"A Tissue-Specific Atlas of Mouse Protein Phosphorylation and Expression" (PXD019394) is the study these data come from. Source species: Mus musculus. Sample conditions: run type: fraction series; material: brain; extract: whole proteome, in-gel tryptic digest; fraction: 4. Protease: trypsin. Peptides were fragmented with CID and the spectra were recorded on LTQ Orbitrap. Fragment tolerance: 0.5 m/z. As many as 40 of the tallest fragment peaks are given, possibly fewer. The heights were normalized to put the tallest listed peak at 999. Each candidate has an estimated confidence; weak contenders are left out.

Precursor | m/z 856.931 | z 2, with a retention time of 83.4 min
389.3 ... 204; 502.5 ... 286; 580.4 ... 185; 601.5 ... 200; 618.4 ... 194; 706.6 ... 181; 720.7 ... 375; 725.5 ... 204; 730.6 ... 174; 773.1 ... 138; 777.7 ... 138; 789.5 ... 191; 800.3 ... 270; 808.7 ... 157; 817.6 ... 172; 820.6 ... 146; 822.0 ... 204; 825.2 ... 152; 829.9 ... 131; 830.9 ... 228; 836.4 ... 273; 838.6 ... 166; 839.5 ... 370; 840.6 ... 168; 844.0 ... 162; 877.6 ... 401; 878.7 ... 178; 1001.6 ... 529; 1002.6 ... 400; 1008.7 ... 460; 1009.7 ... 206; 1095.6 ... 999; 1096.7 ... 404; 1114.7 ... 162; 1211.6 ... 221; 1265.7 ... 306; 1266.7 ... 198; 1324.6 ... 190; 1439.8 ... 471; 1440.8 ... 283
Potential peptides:
1) LC[Carbamidomethyl]C[Propionamide]GLSMFEVILTR - fairly high, 90%
Formula: C74H125N19O21S3; Calculated mass: 1711.8460 Da; Precursor neutral mass: 1711.847 Da; Order not shown by the fragments: L1-C2, G4-L5, L12-R14
Assigned peaks:
m/z 389.3: y3 +LTR
m/z 502.5: y4 +I
m/z 601.5: y5 +V
m/z 730.6: y6 +E
m/z 877.6: y7 +F
m/z 1008.7: y8 +M
m/z 1095.6: y9 +S
m/z 1265.7: y11 +GL
m/z 1439.8: y12 +C[Propionamide]
m/z 720.7: y12 2+
m/z 618.4: b5
m/z 836.4: b7 +SM
m/z 1211.6: b10 +FEV
m/z 1324.6: b11 +I
m/z 878.7: y7 isotope
m/z 1009.7: y8 isotope
m/z 1096.7: y9 isotope
m/z 1266.7: y11 isotope
m/z 1440.8: y12 isotope